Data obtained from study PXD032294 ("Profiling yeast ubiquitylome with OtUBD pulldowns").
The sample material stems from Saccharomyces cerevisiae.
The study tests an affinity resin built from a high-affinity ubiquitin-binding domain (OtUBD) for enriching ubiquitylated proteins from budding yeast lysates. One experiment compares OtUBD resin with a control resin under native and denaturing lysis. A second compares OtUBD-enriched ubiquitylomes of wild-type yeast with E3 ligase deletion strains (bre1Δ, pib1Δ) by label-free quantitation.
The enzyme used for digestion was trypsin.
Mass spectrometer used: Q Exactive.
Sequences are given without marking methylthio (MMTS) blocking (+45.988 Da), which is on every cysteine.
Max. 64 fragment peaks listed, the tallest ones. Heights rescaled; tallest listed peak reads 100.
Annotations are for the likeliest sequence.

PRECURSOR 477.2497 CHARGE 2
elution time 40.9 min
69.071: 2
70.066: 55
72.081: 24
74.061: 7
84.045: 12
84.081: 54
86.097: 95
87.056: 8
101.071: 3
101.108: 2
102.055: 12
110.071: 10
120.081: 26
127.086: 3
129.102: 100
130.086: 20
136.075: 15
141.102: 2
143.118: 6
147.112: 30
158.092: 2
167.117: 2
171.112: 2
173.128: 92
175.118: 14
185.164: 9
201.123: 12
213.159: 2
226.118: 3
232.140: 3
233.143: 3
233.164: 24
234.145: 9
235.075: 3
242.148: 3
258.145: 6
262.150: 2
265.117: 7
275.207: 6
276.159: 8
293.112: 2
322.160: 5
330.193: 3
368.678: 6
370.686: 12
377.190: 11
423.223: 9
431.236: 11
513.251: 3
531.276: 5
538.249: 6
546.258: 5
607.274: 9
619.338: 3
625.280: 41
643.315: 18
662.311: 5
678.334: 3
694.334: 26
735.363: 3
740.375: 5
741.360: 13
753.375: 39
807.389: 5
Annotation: 147.112 (y1+), 423.223 (y3+), 538.249 (y4+), 625.280 (y5+), 753.375 (y6+), 377.190 (y6++), 201.123 (b2+), 531.276 (b5+), 807.389 (b7+), 129.102 (y1-H2O+), 130.086 (y1-NH3+), 258.145 (y2-H2O+), 607.274 (y5-H2O+), 735.363 (y6-H2O+), 368.678 (y6-NH3++), 173.128 (a2+), 84.045 (immonium E-H2O), 84.081 (immonium K-NH3), 86.097 (immonium L/I), 101.108 (immonium K), 102.055 (immonium E), 120.081 (immonium F)
Rank 1: SLKSDFEK 0.99
Explained intensity: 63% | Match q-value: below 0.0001 | Taxon: Saccharomyces cerevisiae